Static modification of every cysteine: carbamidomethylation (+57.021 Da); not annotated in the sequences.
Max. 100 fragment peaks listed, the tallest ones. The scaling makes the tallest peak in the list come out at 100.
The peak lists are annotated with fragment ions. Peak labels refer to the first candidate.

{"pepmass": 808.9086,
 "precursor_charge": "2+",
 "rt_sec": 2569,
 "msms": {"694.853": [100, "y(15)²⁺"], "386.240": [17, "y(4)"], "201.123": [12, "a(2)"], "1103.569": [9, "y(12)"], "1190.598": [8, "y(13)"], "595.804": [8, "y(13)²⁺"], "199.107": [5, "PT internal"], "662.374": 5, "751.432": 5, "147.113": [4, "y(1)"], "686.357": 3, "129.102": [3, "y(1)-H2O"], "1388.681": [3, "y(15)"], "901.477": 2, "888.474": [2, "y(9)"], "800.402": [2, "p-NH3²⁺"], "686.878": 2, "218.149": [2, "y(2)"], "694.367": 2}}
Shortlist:
1) DLPTSGSASASKEPAAK [very likely, 90%]
Modified residues: none; Error: -1.7 ppm; Intensity explained: 90%; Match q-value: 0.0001; Source protein: DNA topoisomerase 1 (topA, Q88KZ9); Protein's organism: Pseudomonas putida; Stretches of unproven order: D1-L2, P3-T4, G6-A8, S9-E13, P14-A15

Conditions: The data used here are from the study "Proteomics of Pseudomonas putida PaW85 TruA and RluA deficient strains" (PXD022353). The sample derives from Pseudomonas putida KT2440. The sample: strain: PaW85 (KT2440 isogenic); material: whole cells; genotype: rluA deletion; medium: M9 glucose + casamino acids; time: mid-log phase. Digestion protease: trypsin. Instrument for these spectra: LTQ Orbitrap XL.